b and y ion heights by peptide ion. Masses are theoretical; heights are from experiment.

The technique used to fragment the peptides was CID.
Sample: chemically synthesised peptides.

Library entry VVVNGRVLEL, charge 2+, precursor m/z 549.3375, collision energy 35
199.144=22 "b2"
261.145=11 "y2"
298.213=7 "b3"
313.193=2 "b6++"
315.203=1 "y5++"
362.727=1 "b7++"
374.229=5 "y3"
412.255=5 "b4"
419.269=5 "b8++"
450.269=40 "y8++"
469.277=20 "b5"
473.297=4 "y4"
483.790=100 "b9++"
499.803=2 "y9++"
625.378=7 "b6"
629.398=2 "y5"
686.420=12 "y6"
724.446=13 "b7"
800.462=33 "y7"
837.531=56 "b8"
899.531=68 "y8"
966.573=14 "b9"
998.599=2 "y9"

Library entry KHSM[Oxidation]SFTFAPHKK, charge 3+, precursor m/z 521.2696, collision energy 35
147.113=1 "y1"
177.100=1 "b3++"
255.163=3 "y4++"
266.161=3 "b2"
275.208=2 "y2"
290.682=3 "y5++"
294.134=1 "b5++"
364.216=3 "y6++"
367.668=1 "b6++"
412.267=2 "y3"
414.740=4 "y7++"
488.274=4 "y8++"
491.726=6 "b8++"
500.229=24 "b4"
509.319=38 "y4"
527.245=1 "b9++"
575.771=1 "b10++"
580.357=6 "y5"
587.261=1 "b5"
605.308=1 "y10++"
644.301=15 "b11++"
648.824=15 "y11++"
708.348=28 "b12++"
717.353=100 "y12++"
727.425=9 "y6"
734.329=2 "b6"
828.473=5 "y7"
835.377=2 "b7"
975.541=1 "y8"
982.445=1 "b8"
1053.482=1 "b9"
1062.573=1 "y9"
1150.535=1 "b10"
1209.609=1 "y10"
1287.594=1 "b11"
1296.641=1 "y11"

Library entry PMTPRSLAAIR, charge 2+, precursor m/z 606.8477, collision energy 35
175.119=23 "y1"
229.101=23 "b2"
272.184=7 "y5++"
288.203=9 "y2"
292.155=2 "b5++"
330.148=21 "b3"
335.671=1 "b6++"
359.240=9 "y3"
392.213=4 "b7++"
393.751=1 "y7++"
427.731=6 "b8++"
430.277=9 "y4"
442.277=44 "y8++"
463.250=15 "b9++"
492.801=73 "y9++"
519.792=11 "b10++"
543.361=35 "y5"
558.321=8 "y10++"
583.302=31 "b5"
630.393=31 "y6"
670.334=7 "b6"
783.418=11 "b7"
786.494=3 "y7"
854.455=17 "b8"
883.547=5 "y8"
925.492=54 "b9"
984.595=3 "y9"
1038.576=100 "b10"
1115.635=1 "y10"

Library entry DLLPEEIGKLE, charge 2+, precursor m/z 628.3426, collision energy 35
229.118=18 "b2"
261.145=8 "y2"
280.176=1 "y5++"
342.202=20 "b3"
389.239=4 "y3"
409.219=1 "y7++"
439.255=1 "b4"
446.261=14 "y4"
457.745=49 "y8++"
498.274=3 "b9++"
514.287=21 "y9++"
554.816=5 "b10++"
559.345=5 "y5"
568.298=2 "b5"
688.388=5 "y6"
697.340=4 "b6"
810.424=14 "b7"
817.430=1 "y7"
867.446=5 "b8"
914.483=100 "y8"
995.541=18 "b9"
1027.567=6 "y9"
1108.625=14 "b10"

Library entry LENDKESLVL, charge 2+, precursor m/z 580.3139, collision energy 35
231.170=11 "y2"
243.134=8 "b2"
344.254=1 "y3"
357.177=1 "b3"
365.174=1 "b6++"
402.229=1 "y7++"
408.690=1 "b7++"
431.286=3 "y4"
459.251=1 "y8++"
465.232=22 "b8++"
472.204=6 "b4"
514.767=100 "b9++"
523.772=1 "y9++"
560.329=2 "y5"
600.299=4 "b5"
688.424=2 "y6"
729.341=4 "b6"
803.451=1 "y7"
816.373=3 "b7"
917.494=16 "y8"
929.457=45 "b8"
1028.526=14 "b9"
1046.536=1 "y9"

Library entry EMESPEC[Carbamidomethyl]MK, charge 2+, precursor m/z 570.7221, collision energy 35
261.090=3 "b2"
278.153=4 "y2"
284.117=1 "y4++"
332.643=4 "y5++"
376.159=3 "y6++"
390.133=2 "b3"
438.184=8 "y3"
477.165=2 "b4"
506.201=4 "y8++"
664.279=100 "y5"
703.260=1 "b6"
751.311=38 "y6"
863.291=1 "b7"
880.354=11 "y7"
994.331=4 "b8"
1011.394=1 "y8"

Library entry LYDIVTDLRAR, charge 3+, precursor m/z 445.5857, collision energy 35
175.119=1 "y1"
246.156=1 "y2"
258.174=13 "y4++"
277.155=15 "b2"
315.688=1 "y5++"
366.212=4 "y6++"
392.182=5 "b3"
415.746=15 "y7++"
472.288=13 "y8++"
505.266=2 "b4"
515.341=1 "y4"
529.801=100 "y9++"
545.301=1 "b9++"
604.334=1 "b5"
611.333=26 "y10++"
705.382=1 "b6"
820.409=2 "b7"
1058.595=1 "y9"

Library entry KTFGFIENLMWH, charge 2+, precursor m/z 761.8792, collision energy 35
230.150=3 "b2"
342.156=43 "y2"
377.218=4 "b3"
412.221=2 "b7++"
415.187=1 "y6++"
434.240=4 "b4"
469.243=2 "b8++"
473.197=23 "y3"
525.785=2 "b9++"
545.263=5 "y8++"
573.774=3 "y9++"
581.308=19 "b5"
586.281=13 "y4"
591.305=2 "b10++"
647.308=6 "y10++"
684.344=11 "b11++"
694.392=33 "b6"
697.832=9 "y11++"
700.324=30 "y5"
823.435=18 "b7"
829.366=39 "y6"
937.478=8 "b8"
942.450=45 "y7"
1050.562=30 "b9"
1089.519=14 "y8"
1146.540=28 "y9"
1181.602=73 "b10"
1293.609=36 "y10"
1367.682=100 "b11"
1394.656=31 "y11"

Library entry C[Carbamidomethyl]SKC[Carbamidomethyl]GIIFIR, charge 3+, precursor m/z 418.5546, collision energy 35
144.605=1 "y2++"
175.119=4 "y1"
218.139=8 "y3++"
248.070=1 "b2"
268.601=1 "b4++"
274.681=37 "y4++"
288.203=21 "y2"
297.112=2 "b5++"
331.223=10 "y5++"
353.654=38 "b6++"
376.165=4 "b3"
410.196=43 "b7++"
435.271=100 "y3"
483.730=7 "b8++"
503.797=9 "y8++"
536.196=3 "b4"
540.272=1 "b9++"
547.313=5 "y9++"
548.355=96 "y4"
593.217=12 "b5"
661.440=1 "y5"
706.301=40 "b6"
718.461=2 "y6"
819.385=4 "b7"
878.492=1 "y7"
966.454=1 "b8"

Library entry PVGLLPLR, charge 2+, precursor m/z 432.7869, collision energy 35
175.119=1 "y1"
197.128=19 "b2"
254.150=5 "b3"
288.203=1 "y2"
306.216=1 "y5++"
367.234=12 "b4"
384.261=1 "y7++"
385.256=19 "y3"
480.318=10 "b5"
498.340=24 "y4"
577.371=1 "b6"
611.424=4 "y5"
668.445=100 "y6"
690.455=1 "b7"
767.514=8 "y7"

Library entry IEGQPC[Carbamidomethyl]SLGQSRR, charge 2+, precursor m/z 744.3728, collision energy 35
243.134=5 "b2"
300.155=4 "b3"
402.228=2 "y7++"
418.252=1 "y3"
428.214=4 "b4"
482.243=3 "y8++"
525.267=1 "b5"
530.769=13 "y9++"
546.311=1 "y4"
594.799=3 "y10++"
603.332=2 "y5"
623.309=100 "y11++"
657.317=2 "b12++"
685.297=4 "b6"
687.831=20 "y12++"
716.416=5 "y6"
772.329=1 "b7"
885.413=4 "b8"
942.435=2 "b9"
963.479=1 "y8"
1060.532=2 "y9"
1070.494=1 "b10"
1188.590=1 "y10"
1245.612=1 "y11"
1313.627=4 "b12"
1374.654=1 "y12"

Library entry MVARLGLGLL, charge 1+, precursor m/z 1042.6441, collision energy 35
302.153=3 "b3"
302.207=3 "y3"
415.292=3 "y4"
458.254=55 "b4"
472.313=7 "y5"
571.338=18 "b5"
585.397=14 "y6"
628.360=16 "b6"
741.444=30 "b7"
741.498=30 "y7"
798.465=39 "b8"
812.535=23 "y8"
911.549=100 "b9"
911.604=100 "y9"

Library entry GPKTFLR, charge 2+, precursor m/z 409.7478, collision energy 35
155.081=12 "b2"
175.119=11 "y1"
266.150=3 "b5++"
283.176=15 "b3"
288.203=5 "y2"
332.711=25 "y5++"
381.237=19 "y6++"
384.224=9 "b4"
435.271=31 "y3"
531.293=2 "b5"
536.319=100 "y4"
644.377=8 "b6"
664.414=28 "y5"
761.467=1 "y6"